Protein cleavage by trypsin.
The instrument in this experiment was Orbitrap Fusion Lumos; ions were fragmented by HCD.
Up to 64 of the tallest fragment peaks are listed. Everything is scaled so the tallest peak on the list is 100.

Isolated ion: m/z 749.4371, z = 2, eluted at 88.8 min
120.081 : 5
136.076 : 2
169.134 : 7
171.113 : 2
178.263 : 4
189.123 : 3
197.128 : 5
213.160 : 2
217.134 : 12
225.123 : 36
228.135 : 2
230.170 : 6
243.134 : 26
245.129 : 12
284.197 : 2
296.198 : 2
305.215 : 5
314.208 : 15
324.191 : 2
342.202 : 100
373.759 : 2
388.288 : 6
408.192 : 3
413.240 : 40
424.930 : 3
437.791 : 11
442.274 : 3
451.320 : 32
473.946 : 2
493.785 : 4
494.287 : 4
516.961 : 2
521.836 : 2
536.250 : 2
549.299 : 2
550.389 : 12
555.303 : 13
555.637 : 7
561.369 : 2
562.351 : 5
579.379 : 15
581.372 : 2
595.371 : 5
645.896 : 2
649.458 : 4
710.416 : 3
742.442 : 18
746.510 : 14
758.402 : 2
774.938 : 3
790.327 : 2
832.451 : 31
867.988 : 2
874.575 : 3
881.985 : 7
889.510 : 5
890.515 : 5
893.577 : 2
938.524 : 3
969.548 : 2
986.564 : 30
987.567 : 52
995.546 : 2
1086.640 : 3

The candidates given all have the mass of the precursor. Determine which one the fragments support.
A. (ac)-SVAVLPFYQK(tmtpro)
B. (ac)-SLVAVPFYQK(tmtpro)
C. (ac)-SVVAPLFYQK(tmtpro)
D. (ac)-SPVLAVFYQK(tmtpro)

B, i.e. (ac)-SLVAVPFYQK(tmtpro). The number of matched b and y ions is 6 for A, 9 for B, 4 for C and 4 for D.

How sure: confident, 99%
Peaks accounted for:
ion	m/z
y1	451.32
y2	579.38
y3	742.44
y4	889.51
y5	986.56
y5++	493.79
b2	243.13
b3	342.20
b4	413.24
y2-H2O	561.37
y2-NH3	562.35
b2-H2O	225.12
b3-H2O	324.19
a3	314.21
int. VP-CO	169.13
int. VA	171.11
int. VP	197.13
int. LV	213.16
int. PF-CO	217.13
int. PF	245.13
int. LVA	284.20
int. PFY	408.19
int. PFYQ	536.25
imm F	120.08
imm Y	136.08
intact tag	305.22
y5++ isotope	494.29
y4 isotope	890.52